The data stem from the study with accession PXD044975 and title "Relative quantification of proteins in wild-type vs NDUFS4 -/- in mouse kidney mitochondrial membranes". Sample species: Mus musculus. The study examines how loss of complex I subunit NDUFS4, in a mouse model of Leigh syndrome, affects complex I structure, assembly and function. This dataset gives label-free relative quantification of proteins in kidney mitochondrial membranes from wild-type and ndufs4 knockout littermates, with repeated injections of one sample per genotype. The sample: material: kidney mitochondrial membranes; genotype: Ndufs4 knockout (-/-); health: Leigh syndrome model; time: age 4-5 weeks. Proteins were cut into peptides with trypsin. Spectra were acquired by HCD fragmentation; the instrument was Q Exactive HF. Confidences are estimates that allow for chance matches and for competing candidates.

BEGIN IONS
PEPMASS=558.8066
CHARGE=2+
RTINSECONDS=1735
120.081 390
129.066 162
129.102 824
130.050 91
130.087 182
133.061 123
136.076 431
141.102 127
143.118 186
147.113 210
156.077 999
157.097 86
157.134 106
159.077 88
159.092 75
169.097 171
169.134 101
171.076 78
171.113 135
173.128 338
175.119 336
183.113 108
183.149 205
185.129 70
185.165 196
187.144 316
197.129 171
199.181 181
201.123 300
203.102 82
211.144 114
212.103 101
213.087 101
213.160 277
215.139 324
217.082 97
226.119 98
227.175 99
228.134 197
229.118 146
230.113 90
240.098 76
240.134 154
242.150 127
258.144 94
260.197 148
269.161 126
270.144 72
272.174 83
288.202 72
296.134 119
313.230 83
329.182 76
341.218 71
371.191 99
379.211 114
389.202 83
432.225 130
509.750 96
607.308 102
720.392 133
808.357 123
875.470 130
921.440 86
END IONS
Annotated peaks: 156.077 [y1]; 136.076 [imm(Y)]; 129.066 [b2]; 875.470 [y7]; 432.225 [y3]; 242.150 [b3]; 269.161 [y2]; 329.182 [b4]
Possible sequences:
1) GAISDKIYIH | 99%
Theoretical neutral mass: 1115.5975 Da | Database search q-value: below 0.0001 | From protein: D-beta-hydroxybutyrate dehydrogenase, mitochondrial (Bdh1, Q80XN0) | Protein positions: 334-343 | Taxon: Mus musculus | Precursor neutral mass: 1115.599 Da | Order taken from the database: G1-A2, D5-I7